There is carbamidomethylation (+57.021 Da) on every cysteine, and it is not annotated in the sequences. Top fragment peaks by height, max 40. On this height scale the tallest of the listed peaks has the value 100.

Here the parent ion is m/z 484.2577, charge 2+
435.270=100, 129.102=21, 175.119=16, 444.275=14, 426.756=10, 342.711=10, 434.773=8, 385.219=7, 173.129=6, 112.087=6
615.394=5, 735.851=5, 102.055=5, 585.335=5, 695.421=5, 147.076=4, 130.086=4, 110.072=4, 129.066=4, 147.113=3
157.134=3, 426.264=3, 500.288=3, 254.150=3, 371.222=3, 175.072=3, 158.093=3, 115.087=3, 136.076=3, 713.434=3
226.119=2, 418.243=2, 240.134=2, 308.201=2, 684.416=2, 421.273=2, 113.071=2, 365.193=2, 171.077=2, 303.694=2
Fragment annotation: 175.119 y1 +R, 615.394 y5, 308.201 y5²⁺, 158.093 y1-NH3, 684.416 y6-H3PO4, 342.711 y6-H3PO4²⁺, 371.222 y7-H3PO4²⁺, 695.421 b7-H3PO4, 435.270 precursor-H3PO4²⁺, 112.087 imm(R-NH3)
Leading candidate: KGS(+79.97)KLAQR (prob. 0.99)
Modifications: phosphorylation on S3
Matched intensity: 52%
Backbone bonds with an ion: 2 of 7
Measured neutral mass: 966.501 Da
Order not fixed by the main ion series: K1-S3, K4-Q7

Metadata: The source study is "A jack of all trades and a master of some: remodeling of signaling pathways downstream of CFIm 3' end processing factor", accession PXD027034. The sample originates from Homo sapiens. MS instrument: Q Exactive HF.